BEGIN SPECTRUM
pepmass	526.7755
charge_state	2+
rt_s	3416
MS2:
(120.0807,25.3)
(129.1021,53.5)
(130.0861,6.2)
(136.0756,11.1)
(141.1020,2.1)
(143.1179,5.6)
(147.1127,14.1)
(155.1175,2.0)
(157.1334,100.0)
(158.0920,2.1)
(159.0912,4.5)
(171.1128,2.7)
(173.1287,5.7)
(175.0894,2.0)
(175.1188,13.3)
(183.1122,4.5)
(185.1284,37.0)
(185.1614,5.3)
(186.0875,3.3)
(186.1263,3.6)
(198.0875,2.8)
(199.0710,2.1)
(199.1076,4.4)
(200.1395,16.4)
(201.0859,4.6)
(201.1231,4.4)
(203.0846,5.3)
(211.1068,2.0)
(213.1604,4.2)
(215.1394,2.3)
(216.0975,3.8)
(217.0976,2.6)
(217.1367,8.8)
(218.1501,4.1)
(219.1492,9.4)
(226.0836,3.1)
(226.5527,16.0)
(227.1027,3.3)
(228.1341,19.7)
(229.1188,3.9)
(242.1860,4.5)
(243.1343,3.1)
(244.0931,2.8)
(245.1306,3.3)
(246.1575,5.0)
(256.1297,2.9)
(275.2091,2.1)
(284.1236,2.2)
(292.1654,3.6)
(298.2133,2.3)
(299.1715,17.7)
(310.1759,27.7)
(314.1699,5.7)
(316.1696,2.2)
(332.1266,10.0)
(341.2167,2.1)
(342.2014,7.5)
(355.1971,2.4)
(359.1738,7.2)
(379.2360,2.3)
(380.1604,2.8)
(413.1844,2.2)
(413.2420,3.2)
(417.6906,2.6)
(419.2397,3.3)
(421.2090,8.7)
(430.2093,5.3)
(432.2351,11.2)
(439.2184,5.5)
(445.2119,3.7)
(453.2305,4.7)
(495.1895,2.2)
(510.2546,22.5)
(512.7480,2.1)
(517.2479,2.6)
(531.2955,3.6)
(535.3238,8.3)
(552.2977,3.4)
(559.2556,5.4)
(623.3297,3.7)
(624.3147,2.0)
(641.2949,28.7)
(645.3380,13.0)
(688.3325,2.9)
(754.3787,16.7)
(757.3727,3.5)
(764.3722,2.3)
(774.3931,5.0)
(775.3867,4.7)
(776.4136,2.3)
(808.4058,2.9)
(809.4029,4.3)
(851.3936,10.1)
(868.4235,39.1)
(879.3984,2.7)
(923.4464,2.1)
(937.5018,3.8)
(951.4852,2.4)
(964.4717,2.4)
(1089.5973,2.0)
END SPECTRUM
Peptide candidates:
* ALNLMAEYK, 0.99
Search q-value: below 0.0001; Protein match: Inosine-5'-monophosphate dehydrogenase (guaB, H9UAF1); Position in protein: 127-135; Precursor neutral mass: 1051.536 Da; Peptide ends: one end was not made by the enzyme
Assigned peaks:
| m/z | ion |
|---|---|
| 157.1334 | a2+ |
| 129.1021 | y1-H2O+ |
| 868.4235 | y7+ |
| 185.1284 | b2+ |
| 641.2949 | y5+ |
| 310.1759 | y2+ |
| 510.2546 | y4+ |
| 228.1341 | internal LN |
| 299.1715 | b3+ |
| 754.3787 | y6+ |
| 200.1395 | internal LN-CO |
| 147.1127 | y1+ |
| 136.0756 | Imm-Y |
| 851.3936 | y7-NH3+ |
| 332.1266 | internal MAE |
| 217.1367 | internal LM-CO |
| 421.2090 | y3-H2O+ |
| 359.1738 | internal NLM |
| 130.0861 | y1-NH3+ |
| 439.2184 | y3+ |
| 203.0846 | internal MA |
| 430.2093 | internal NLMA |
| 201.0859 | internal AE |
| 445.2119 | internal LMAE |
| 292.1654 | y2-H2O+ |
| 245.1306 | internal LM |
| 964.4717 | y8-NH3+ |
| 495.1895 | internal MAEY |
| 316.1696 | internal LMA |
| 341.2167 | internal LNL |
| 175.0894 | internal MA-CO |

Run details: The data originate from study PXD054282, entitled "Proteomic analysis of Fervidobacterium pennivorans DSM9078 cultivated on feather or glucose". The specimen is from Fervidobacterium pennivorans DSM 9078. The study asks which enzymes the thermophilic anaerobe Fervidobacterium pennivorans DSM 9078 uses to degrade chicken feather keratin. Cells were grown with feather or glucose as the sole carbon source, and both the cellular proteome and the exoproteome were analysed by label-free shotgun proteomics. Recorded for this sample: strain: DSM 9078; genome: CP003260. The peptides result from digestion with trypsin. What were the spectra measured on? Orbitrap Exploris 480.